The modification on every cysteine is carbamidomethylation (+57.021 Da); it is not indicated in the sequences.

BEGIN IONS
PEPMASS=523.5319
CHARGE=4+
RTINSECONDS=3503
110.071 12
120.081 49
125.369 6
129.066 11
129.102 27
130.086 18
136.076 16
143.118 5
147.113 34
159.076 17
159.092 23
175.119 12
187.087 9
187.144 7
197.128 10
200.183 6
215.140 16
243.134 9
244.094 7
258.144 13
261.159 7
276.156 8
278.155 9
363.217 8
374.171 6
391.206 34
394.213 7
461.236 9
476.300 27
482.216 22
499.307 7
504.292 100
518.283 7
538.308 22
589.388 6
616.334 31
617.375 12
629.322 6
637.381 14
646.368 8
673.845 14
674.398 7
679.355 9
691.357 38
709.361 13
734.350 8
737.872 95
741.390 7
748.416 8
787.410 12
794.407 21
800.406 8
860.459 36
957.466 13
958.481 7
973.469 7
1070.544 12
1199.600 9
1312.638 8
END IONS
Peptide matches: {"RYAIIGADLRDLSELEEK": 0.99}
Mods: none | Theoretical neutral mass: 2090.1008 Da | Backbone bonds with an ion: 10 of 17 | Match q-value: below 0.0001 | Protein's organism: Mus musculus | Measured neutral mass: 2090.098 Da | Residues the ladder does not order: R1-A3, L9-L12, S13-E14, L15-E16
Matched peaks: internal GA 129.066 | y1-H2O 129.102 | y1-NH3 130.086 | immonium Y 136.076 | y1 147.113 | internal EL-CO 215.140 | internal EL 243.134 | internal GAD 244.094 | y2-H2O 258.144 | y2 276.156 | a3 363.217 | b3 391.206 | a4 476.300 | b4 504.292 | y4 518.283 | y10^2 616.334 | b5 617.375 | y5-H2O 629.322 | y11^2 673.845 | b6 674.398 | y12^2 709.361 | y6 734.350 | y13^2 737.872 | b14^2 787.410 | y14^2 794.407 | b8 860.459

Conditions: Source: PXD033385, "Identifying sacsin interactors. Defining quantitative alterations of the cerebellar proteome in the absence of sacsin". The study covers Homo sapiens and Mus musculus. The study asks what sacsin, the protein lost in the neurodegenerative ataxia ARSACS, does in neurons. Endogenous sacsin was immunoprecipitated from SH-SY5Y cells differentiated into neurons, with SACS knockout cells as the negative control, to find its interactors. Label-free proteomics compared cerebella of 5-month-old Sacs knockout and wild-type mice (3 each, each injected twice). Sample details: strain: C57BL/6; material: cerebellum; genotype: wild type; extract: whole tissue lysate (8 M urea); method: Orbitrap Exploris 480. The digesting enzyme was trypsin. The data were collected using HCD fragmentation.